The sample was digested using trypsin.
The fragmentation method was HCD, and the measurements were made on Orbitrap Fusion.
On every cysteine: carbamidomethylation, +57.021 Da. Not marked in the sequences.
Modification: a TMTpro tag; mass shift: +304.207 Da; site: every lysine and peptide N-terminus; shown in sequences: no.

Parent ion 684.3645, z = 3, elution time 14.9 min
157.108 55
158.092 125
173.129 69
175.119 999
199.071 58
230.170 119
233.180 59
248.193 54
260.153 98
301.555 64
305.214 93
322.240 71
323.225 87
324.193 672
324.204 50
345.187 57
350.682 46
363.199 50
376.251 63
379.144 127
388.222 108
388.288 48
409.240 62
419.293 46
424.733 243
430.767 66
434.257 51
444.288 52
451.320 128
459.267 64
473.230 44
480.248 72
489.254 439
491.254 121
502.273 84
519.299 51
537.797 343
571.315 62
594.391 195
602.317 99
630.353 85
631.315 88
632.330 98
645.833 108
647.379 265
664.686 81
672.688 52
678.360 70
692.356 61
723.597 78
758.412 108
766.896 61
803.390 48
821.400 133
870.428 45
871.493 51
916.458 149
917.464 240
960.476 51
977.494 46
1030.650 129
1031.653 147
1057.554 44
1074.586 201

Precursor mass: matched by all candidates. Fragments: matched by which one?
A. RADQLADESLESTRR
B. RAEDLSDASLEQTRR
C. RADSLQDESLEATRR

Candidate A: RADQLADESLESTRR.

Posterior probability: 0.99
Fragment annotation:
| m/z | ion |
|---|---|
| 175.119 | y1 |
| 324.193 | b3²⁺ |
| 489.254 | y8²⁺ |
| 537.797 | b7²⁺ |
| 647.379 | b3 |
| 424.733 | y7²⁺ |
| 1074.586 | b7 |
| 158.092 | y1-NH3 |
| 758.412 | b4-NH3 |
| 388.222 | b4²⁺ |
| 645.833 | b9²⁺ |
| 602.317 | b8²⁺ |
| 260.153 | y4²⁺ |
| 305.214 | whole tag |
| 631.315 | y5-NH3 |
| 630.353 | b3-NH3 |
| 502.273 | y4-NH3 |
| 480.248 | y8-H2O²⁺ |
| 678.360 | precursor-H2O³⁺ |
| 766.896 | b11²⁺ |
| 345.187 | internal STR |
| 157.108 | y1-H2O |
| 871.493 | b5-NH3 |
| 960.476 | y8-NH3 |
| 519.299 | y4 |
| 977.494 | y8 |
| 1057.554 | b7-NH3 |